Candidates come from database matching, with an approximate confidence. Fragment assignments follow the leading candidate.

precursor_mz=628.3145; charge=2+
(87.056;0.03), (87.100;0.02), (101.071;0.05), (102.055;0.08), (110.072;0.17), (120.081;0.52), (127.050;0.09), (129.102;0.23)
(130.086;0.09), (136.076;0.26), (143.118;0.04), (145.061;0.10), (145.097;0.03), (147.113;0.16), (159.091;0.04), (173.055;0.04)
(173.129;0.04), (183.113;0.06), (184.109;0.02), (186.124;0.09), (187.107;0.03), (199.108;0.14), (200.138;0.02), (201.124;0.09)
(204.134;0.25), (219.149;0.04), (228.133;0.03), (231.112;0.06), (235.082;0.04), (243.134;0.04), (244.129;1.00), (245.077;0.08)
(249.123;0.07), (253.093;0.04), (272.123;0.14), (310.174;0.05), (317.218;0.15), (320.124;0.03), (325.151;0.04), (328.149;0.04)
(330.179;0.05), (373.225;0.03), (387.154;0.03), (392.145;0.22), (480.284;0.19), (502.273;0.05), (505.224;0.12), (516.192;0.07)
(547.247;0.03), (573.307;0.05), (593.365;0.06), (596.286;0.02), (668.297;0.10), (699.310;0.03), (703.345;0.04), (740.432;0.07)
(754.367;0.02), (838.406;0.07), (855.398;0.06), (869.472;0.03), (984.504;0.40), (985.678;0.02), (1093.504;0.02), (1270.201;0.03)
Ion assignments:
| m/z | ion |
|---|---|
| 147.113 | y1 +K |
| 204.134 | y2 +G |
| 317.218 | y3 +I |
| 480.284 | y4 +Y |
| 593.365 | y5 +I |
| 740.432 | y6 +F |
| 869.472 | y7 +E |
| 984.504 | y8 +D |
| 272.123 | b2 +D(+57.02)V |
| 387.154 | b3 +D |
| 516.192 | b4 +E |
| 129.102 | y1-H2O |
| 130.086 | y1-NH3 |
| 186.124 | y2-H2O |
| 187.107 | y2-NH3 |
| 145.061 | a1 |
| 244.129 | a2 |
| 245.077 | internal DE |
| 392.145 | internal DEF |
| 102.055 | Imm-E |
| 120.081 | Imm-F |
| 136.076 | Imm-Y |
Rank 1: D(+57.02)VDEFIYIGK [0.45] or (+57.02)-DVDEFIYIGK [0.30]
The doubt is over which residue is modified.

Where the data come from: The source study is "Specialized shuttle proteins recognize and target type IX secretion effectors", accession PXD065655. Derived from Flavobacterium johnsoniae. Experimental condition: strain: CJ1827 (streptomycin-resistant derivative of ATCC 17061); material: cell lysate; medium: Casitone Yeast Extract (CYE); extract: anti-GFP co-immunoprecipitation after DSSO cross-linking. The digestion used trypsin. Instrument of acquisition: Q Exactive Plus. Where isotope peaks gave a fragment's charge, it was converted to its singly charged m/z.